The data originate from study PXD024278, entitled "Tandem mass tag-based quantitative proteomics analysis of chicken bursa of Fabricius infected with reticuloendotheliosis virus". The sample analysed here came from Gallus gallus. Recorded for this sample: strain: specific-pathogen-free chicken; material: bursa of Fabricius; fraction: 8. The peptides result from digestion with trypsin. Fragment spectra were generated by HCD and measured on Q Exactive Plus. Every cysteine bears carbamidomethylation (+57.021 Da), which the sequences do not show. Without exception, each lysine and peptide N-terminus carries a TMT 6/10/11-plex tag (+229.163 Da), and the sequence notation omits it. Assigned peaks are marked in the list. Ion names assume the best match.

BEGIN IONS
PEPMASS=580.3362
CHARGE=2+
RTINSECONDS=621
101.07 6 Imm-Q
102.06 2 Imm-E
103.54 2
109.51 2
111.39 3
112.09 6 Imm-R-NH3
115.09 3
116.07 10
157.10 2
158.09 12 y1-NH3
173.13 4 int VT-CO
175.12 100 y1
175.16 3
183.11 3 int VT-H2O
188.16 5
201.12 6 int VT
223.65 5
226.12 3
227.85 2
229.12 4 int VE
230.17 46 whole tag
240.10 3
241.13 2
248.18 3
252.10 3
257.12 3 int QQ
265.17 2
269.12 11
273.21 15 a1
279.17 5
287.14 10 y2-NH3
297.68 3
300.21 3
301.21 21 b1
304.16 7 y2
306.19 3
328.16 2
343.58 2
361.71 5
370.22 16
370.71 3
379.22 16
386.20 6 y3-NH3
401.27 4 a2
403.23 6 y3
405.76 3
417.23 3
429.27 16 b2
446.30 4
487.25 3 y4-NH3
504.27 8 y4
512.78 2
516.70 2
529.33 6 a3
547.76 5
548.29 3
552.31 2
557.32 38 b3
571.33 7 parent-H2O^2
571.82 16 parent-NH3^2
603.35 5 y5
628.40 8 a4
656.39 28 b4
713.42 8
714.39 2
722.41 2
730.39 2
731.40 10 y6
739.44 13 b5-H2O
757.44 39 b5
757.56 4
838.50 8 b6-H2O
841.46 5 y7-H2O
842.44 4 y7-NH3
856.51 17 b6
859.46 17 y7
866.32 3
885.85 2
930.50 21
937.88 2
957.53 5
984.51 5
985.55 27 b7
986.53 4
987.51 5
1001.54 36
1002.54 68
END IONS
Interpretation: AQQVTVER, probability 99%
Mods: only the fixed ones; Elemental formula: C46[13C]4H87N14[15N]O16; Calculated mass: 1158.6560 Da; Error: +1.6 ppm; Backbone bonds with an ion: 7 of 7; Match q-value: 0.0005; Protein match: Family with sequence similarity 114 member A1 (FAM114A1, A0A8V0YQR5); Organism: Gallus gallus